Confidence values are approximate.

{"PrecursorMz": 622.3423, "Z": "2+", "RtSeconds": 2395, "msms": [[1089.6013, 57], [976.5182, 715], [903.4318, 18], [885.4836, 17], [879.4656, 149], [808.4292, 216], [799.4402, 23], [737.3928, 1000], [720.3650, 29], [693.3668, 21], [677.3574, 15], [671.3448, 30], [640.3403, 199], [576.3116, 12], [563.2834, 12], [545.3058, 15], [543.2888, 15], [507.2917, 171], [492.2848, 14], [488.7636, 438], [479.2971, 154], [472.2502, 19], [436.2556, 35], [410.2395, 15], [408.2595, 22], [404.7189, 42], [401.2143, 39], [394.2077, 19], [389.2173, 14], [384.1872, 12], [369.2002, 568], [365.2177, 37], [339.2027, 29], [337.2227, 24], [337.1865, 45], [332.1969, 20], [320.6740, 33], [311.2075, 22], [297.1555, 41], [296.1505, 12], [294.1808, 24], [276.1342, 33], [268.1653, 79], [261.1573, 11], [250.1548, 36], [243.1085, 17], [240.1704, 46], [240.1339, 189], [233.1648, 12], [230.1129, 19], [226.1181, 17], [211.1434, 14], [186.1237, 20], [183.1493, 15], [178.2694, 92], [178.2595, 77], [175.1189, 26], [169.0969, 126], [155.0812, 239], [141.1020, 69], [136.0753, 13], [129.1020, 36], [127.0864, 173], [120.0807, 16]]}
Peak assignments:
175.12	y1
401.21	y3
472.25	y4
543.29	y5
640.34	y6
320.67	y6 2+
737.39	y7
369.20	y7 2+
808.43	y8
404.72	y8 2+
879.47	y9
976.52	y10
488.76	y10 2+
1089.60	y11
545.31	y11 2+
155.08	b2
268.17	b3
365.22	b4
436.26	b5
507.29	b6
384.19	y3-NH3
720.37	y7-NH3
250.15	b3-H2O
127.09	a2
240.17	a3
337.22	a4
408.26	a5
479.30	a6
141.10	PA-CO internal
169.10	PA internal
183.15	PL-CO internal
211.14	PL internal
240.13	PAA internal
337.19	PAAP internal
563.28	PPAAPE internal
Putative peptide: GPLPAAPPAAPER
Confidence: 99%
Molecular formula: C56H90N16O16 | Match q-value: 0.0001 | Observed mass: 1242.670 Da

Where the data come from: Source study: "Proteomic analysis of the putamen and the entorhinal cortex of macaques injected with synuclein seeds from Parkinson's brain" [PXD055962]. Experimental condition: organism: Papio (baboon). Enzyme used for proteolysis: trypsin. Instrument: Orbitrap Fusion Lumos (fragmentation by HCD).